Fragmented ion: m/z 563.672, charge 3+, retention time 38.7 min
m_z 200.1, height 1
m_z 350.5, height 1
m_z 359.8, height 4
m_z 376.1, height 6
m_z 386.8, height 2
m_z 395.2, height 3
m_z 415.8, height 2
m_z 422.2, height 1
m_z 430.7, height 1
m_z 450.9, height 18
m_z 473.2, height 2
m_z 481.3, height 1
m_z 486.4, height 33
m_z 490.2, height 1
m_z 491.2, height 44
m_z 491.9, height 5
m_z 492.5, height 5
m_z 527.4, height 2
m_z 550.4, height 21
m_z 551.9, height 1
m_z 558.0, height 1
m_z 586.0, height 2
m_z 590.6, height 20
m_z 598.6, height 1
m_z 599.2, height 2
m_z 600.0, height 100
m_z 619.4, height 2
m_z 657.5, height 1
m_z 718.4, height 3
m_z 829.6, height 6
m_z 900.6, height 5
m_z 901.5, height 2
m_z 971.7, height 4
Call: [+229.1629]-ELFPIAAQVDK[+229.1629]
Confidence: near certain
Mods: a TMT 6/10/11-plex tag on the N-terminus and a TMT 6/10/11-plex tag on K11
Calculated mass: 1687.9915 Da
Intensity explained: 89%
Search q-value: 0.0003
Protein: Short-chain specific acyl-CoA dehydrogenase, mitochondrial (ACADS, P16219)
Position in protein: 52-62
Taxon: Homo sapiens
Stretches of unproven order: E1-F3, P4-I5
Explained peaks: y1 (376.1); y2 (491.2); y3 (590.6); y4 (718.4); y4^2 (359.8); y5^2 (395.2); b3 (619.4); b5 (829.6); b6 (900.6); b6^2 (450.9); b7 (971.7); b7^2 (486.4); b8^2 (550.4); b9^2 (600.0); y2-H2O (473.2); b6 13C (901.5)

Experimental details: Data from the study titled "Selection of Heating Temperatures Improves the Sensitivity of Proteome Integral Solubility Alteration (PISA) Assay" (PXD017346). The analysed material came from Homo sapiens. Lysates reduced (TCEP), alkylated (iodoacetamide), SP3 on-bead Lys-C/trypsin digestion, TMT labelling, pooling, high-pH reversed-phase fractionation into 24 fractions; LC-MS/MS with FAIMS on Orbitrap Fusion. Recorded for this sample: material: cell line lysate. The digest was prepared with trypsin. Which instrument and fragmentation? Orbitrap Fusion and CID. MS2 resolution: low (0.5 m/z tolerance).